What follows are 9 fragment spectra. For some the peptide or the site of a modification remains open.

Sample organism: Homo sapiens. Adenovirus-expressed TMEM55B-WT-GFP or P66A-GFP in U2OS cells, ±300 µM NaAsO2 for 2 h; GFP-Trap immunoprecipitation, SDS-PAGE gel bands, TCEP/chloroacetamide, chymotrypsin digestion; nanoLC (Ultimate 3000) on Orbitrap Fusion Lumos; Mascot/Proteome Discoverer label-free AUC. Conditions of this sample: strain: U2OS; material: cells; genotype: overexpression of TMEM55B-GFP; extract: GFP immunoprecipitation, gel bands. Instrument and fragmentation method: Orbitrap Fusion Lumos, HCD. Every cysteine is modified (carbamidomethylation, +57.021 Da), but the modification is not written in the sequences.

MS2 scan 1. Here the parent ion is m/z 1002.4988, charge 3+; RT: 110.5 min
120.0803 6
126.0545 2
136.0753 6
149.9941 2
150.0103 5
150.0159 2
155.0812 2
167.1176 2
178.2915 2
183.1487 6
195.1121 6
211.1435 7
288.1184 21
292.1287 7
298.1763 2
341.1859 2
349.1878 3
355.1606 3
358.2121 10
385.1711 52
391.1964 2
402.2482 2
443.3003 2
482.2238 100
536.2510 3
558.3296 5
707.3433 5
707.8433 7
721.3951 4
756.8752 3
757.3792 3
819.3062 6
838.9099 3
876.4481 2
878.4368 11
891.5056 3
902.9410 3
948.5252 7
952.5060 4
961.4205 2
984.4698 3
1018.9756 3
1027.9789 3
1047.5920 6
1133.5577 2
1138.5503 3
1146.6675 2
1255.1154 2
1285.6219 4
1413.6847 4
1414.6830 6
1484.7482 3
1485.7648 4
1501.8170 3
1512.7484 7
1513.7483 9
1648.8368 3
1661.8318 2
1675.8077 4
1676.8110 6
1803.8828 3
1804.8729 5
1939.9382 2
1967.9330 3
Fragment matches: y3 288.12, y4 385.17, y5 482.22, y9 952.51, b8 878.44, b10 1138.55, b11 1285.62, b12 1413.68, b12²⁺ 707.34, b13 1512.75, b13²⁺ 756.88, b14 1675.81, b15 1803.88, y19-H2O²⁺ 1133.56, b17-NH3²⁺ 1018.98, a13 1484.75, PG internal 155.08, PP-CO internal 167.12, PL-CO internal 183.15, PP internal 195.11, PL internal 211.14, YQ internal 292.13, SPL internal 298.18, PPPG internal 349.19, PLF internal 358.21, QVY internal 391.20, PYFQ internal 536.25, imm. F 120.08, imm. Y 136.08, b12²⁺+i 707.84, b13²⁺+i 757.38, b12+i 1414.68, b13+i 1513.75, b14+i 1676.81, b15+i 1804.87
Ranked matches:
- ASFSDTLRPYFQVYQYSPLFLPPPGD 90%
Calculated mass: 3004.4647 Da
Error: +3.3 ppm
Protein match: E3 ubiquitin-protein ligase TRIM38 (TRIM38, O00635)
Order not fixed by the main ion series: A1-R8, P9-Y10, Y16-S17, P18-L21, P24-D26

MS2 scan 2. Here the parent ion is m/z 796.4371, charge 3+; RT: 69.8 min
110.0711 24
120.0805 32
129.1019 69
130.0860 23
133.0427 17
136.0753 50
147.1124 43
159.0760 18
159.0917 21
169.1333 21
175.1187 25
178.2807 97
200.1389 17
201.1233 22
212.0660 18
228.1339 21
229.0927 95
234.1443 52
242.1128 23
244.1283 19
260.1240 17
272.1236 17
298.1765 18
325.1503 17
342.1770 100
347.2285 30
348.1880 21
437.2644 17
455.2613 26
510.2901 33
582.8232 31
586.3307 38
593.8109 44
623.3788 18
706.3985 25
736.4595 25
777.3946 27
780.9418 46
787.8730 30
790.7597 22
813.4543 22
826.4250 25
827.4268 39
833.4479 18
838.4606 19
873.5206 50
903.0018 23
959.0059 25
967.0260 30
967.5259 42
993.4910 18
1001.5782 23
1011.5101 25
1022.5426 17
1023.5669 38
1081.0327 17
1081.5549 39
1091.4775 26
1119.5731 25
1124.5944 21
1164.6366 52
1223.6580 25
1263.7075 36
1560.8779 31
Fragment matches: y1 147.11, y2 234.14, y3 347.23, y4 510.29, y5 623.38, y6 736.46, y7 873.52, y7²⁺ 437.26, y8 1001.58, y9 1164.64, y9²⁺ 582.82, y10 1263.71, y13 1560.88, y13²⁺ 780.94, y14²⁺ 838.46, y16²⁺ 967.03, y17²⁺ 1023.57, b2 229.09, b3 342.18, b4 455.26, b7 827.43, b9 1011.51, b10 1124.59, b11 1223.66, b14²⁺ 826.43, y1-H2O 129.10, y1-NH3 130.09, b2-NH3 212.07, b3-NH3 325.15, b6-NH3²⁺ 348.19, b9-H2O 993.49, prec-NH3³⁺ 790.76, NL-CO internal 200.14, SL internal 201.12, NL internal 228.13, KD internal 244.13, PSL internal 298.18, imm. H 110.07, imm. Y 136.08, y16²⁺+i 967.53
Ranked matches:
- NNLIEKDPSLVYQHLLYLSK 99%
Calculated mass: 2386.2896 Da
Error: -0.1 ppm
Protein match: Sperm-associated antigen 1 (SPAG1, Q07617)
Order not fixed by the main ion series: E5-K6, P8-S9

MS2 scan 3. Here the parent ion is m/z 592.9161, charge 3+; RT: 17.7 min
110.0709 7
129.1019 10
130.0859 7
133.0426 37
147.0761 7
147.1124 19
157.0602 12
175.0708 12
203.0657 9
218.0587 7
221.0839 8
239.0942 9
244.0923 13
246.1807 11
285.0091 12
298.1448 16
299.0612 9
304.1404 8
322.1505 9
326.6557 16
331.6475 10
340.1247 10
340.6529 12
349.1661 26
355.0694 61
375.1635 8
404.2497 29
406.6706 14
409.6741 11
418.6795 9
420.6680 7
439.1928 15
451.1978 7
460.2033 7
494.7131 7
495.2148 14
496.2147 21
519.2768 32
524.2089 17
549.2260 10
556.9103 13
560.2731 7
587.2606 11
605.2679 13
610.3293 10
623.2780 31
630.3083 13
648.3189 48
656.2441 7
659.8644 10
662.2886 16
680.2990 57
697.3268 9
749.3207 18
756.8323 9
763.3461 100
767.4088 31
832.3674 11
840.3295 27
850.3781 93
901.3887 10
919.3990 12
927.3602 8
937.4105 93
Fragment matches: y1 147.11, y2 246.18, y4 404.25, y5 519.28, y6 648.32, y7 763.35, y8 850.38, y9 937.41, y10²⁺ 549.23, b3 322.15, b5 524.21, b6 623.28, b7 680.30, b7²⁺ 340.65, b8 840.33, b8²⁺ 420.67, b9 927.36, y1-H2O 129.10, y1-NH3 130.09, y6-H2O 630.31, y8-H2O 832.37, y9-H2O 919.40, y9-H2O²⁺ 460.20, b3-H2O 304.14, b6-H2O 605.27, b7-H2O 662.29, b7-H2O²⁺ 331.65, a5 496.21, SS-CO internal 147.08, SS-H2O internal 157.06, SS internal 175.07, SD internal 203.07, GC internal 218.06, HSD internal 340.12, HSDV internal 439.19, imm. H 110.07, imm. C(cam) 133.04
Ranked matches:
- SPHSDVGCSSDEDGTVK 99%
Calculated mass: 1775.7268 Da
Error: -0.2 ppm
Protein match: Inactive tyrosine-protein kinase transmembrane receptor ROR1 (ROR1, Q01973)
Order not fixed by the main ion series: S1-H3, S4-D5, G14-T15

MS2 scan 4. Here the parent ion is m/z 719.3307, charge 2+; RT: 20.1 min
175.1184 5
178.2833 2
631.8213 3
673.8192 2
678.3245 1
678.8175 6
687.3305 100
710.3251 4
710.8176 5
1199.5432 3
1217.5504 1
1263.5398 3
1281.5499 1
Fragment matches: y1 175.12, b10 1263.54, prec-H2O²⁺ 710.33, prec-NH3²⁺ 710.82
Ranked matches:
- ERISDMCKENR 60%

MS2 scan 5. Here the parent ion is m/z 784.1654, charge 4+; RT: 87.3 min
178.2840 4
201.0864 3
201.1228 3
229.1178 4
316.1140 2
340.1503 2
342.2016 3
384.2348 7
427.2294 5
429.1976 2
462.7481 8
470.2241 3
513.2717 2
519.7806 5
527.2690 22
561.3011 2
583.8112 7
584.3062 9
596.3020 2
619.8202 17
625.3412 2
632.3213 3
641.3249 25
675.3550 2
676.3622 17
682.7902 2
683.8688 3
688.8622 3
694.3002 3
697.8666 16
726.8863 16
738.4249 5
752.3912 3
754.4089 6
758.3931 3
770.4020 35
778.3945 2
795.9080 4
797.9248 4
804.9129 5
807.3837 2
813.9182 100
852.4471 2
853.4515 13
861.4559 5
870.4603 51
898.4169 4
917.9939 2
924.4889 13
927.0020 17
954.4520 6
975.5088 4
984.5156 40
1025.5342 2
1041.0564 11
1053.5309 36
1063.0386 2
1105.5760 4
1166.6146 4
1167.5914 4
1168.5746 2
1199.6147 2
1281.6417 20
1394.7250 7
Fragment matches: y10²⁺ 527.27, y11²⁺ 583.81, b3 342.20, b10 1053.53, b11 1166.61, b18²⁺ 984.52, b19²⁺ 1041.06, y2-NH3 201.12, b14-NH3²⁺ 754.41, b18-H2O²⁺ 975.51, b20-H2O²⁺ 1105.58, EAD internal 316.11
Ranked matches:
- VLEVTDLPEGITRTEADKLFTQLAMSGAK 60%

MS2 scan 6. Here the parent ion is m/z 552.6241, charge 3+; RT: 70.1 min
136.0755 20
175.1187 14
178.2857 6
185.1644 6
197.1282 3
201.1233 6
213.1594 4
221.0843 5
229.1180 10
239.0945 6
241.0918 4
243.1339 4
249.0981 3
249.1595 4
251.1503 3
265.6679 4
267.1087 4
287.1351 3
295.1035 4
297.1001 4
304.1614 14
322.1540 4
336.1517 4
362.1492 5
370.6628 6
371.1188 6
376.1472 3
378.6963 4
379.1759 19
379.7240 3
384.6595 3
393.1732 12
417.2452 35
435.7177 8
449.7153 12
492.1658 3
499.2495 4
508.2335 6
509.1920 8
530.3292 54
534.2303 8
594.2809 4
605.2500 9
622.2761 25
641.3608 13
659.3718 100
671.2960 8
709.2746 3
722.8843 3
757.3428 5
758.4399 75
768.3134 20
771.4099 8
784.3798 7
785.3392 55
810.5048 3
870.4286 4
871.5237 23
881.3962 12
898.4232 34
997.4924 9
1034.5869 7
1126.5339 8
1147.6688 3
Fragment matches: y1 175.12, y2 304.16, y3 417.25, y4 530.33, y4²⁺ 265.67, y5 659.37, y6 758.44, y6²⁺ 379.72, y7 871.52, y8 1034.59, y9 1147.67, y11²⁺ 722.88, y12²⁺ 771.41, b4 509.19, b5 622.28, b6 785.34, b6²⁺ 393.17, b7 898.42, b7²⁺ 449.72, b8 997.49, b8²⁺ 499.25, b9 1126.53, y2-NH3 287.14, y5-H2O 641.36, b4-NH3 492.17, b5-NH3 605.25, b6-NH3 768.31, b6-NH3²⁺ 384.66, b7-NH3 881.40, a5 594.28, a6 757.34, a7 870.43, IV-CO internal 185.16, VE-CO internal 201.12, IV internal 213.16, VE internal 229.12, EI internal 243.13, HL internal 251.15, PCHL internal 508.23, PCHLY internal 671.30, PCHLYI internal 784.38, imm. Y 136.08
Ranked matches:
- NPCHLYIVEILER 99%
Calculated mass: 1654.8501 Da
Error: +0.2 ppm
Protein match: E3 ubiquitin-protein ligase RNF213 (RNF213, Q63HN8)
Order not fixed by the main ion series: C3-H4

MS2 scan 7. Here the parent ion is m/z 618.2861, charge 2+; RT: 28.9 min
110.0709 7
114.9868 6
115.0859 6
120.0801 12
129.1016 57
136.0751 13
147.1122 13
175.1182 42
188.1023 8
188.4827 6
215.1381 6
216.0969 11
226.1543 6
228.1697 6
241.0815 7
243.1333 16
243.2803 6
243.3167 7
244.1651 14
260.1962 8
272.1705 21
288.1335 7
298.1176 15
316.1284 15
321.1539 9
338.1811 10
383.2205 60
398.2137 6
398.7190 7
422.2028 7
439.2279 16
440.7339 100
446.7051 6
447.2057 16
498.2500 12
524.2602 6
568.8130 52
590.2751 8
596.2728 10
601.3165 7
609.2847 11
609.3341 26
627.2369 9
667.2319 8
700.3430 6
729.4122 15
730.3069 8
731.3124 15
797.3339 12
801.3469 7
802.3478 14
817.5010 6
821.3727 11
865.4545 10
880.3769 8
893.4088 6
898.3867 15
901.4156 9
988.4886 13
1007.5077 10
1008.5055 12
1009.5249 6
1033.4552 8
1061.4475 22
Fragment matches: y1 175.12, y2 338.18, y3 439.23, y5 609.33, y6²⁺ 383.22, y7²⁺ 440.73, y8²⁺ 498.25, b2 241.08, b5 627.24, b7 797.33, b8 898.39, b9 1061.45, y2-NH3 321.15, y3-NH3 422.20, b6-NH3 667.23, b8-H2O 880.38, a9 1033.46, prec-H2O²⁺ 609.28, IT internal 215.14, imm. Y 136.08
Ranked matches:
- (pyro)-QEDDRGITYR 99%
Calculated mass: 1234.5578 Da
Error: -0.1 ppm
Protein match: Sialidase-3 (NEU3, Q9UQ49)
Order not fixed by the main ion series: Q1-E2, G6-I7

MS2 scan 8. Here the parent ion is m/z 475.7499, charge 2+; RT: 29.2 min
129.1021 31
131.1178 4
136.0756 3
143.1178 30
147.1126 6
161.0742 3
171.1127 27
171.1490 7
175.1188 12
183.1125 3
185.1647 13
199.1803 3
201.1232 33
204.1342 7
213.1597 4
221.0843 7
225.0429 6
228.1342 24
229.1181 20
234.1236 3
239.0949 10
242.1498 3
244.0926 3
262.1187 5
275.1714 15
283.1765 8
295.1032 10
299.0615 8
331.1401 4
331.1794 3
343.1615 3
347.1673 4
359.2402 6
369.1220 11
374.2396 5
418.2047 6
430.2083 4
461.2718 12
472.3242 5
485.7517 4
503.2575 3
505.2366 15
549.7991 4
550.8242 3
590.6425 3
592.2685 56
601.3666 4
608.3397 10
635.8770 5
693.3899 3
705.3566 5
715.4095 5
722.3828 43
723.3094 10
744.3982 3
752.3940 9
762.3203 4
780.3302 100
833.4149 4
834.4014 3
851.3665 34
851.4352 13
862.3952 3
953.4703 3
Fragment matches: y1 147.11, y2 204.13, y3 275.17, y4 374.24, y5 461.27, y6 608.34, y7 722.38, b2 229.12, b3 343.16, y1-H2O 129.10, y7-NH3 705.36, y8-H2O 833.41, y8-NH3 834.40, a2 201.12, VAG internal 228.13
Ranked matches:
- VENFSVAGK 99%
Calculated mass: 949.4869 Da
Error: -1.7 ppm
Protein match: Stonin-1 (STON1, Q9Y6Q2)
Order not fixed by the main ion series: V1-E2

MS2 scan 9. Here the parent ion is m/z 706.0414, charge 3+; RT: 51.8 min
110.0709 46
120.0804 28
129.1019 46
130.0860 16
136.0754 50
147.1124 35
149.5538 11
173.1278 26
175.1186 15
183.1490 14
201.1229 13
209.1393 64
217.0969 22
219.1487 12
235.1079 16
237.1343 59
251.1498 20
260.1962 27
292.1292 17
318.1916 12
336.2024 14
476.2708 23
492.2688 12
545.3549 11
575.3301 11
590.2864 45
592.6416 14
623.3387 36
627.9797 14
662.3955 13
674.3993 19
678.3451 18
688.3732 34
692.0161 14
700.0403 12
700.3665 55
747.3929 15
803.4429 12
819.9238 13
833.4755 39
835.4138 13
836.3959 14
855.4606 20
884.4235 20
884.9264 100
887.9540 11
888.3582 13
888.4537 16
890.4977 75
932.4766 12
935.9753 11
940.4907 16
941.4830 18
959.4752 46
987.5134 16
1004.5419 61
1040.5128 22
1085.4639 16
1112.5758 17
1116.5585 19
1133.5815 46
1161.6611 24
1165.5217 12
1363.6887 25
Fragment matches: y1 147.11, y2 260.20, y4 476.27, y5 623.34, y7 833.48, y8 890.50, y9 1004.54, y10 1133.58, y16²⁺ 940.49, b2 237.13, b3 336.20, b8²⁺ 492.27, b9 1112.58, b13²⁺ 747.39, y1-H2O 129.10, y1-NH3 130.09, y9-NH3 987.51, y10-NH3 1116.56, b3-H2O 318.19, b5-H2O 545.35, b6-H2O 674.40, a2 209.14, prec-H2O³⁺ 700.04, prec-NH3³⁺ 700.37, FS-H2O internal 217.10, FS internal 235.11, YQ internal 292.13, imm. H 110.07, imm. F 120.08, imm. Y 136.08
Ranked matches:
- HVVKVEYQENGPLFSELK 99%
Calculated mass: 2115.1001 Da
Error: +1.1 ppm
Protein match: Serine/threonine-protein kinase VRK2 (VRK2, Q86Y07)
Order not fixed by the main ion series: H1-V2, K4-Q8, P12-L13, S15-E16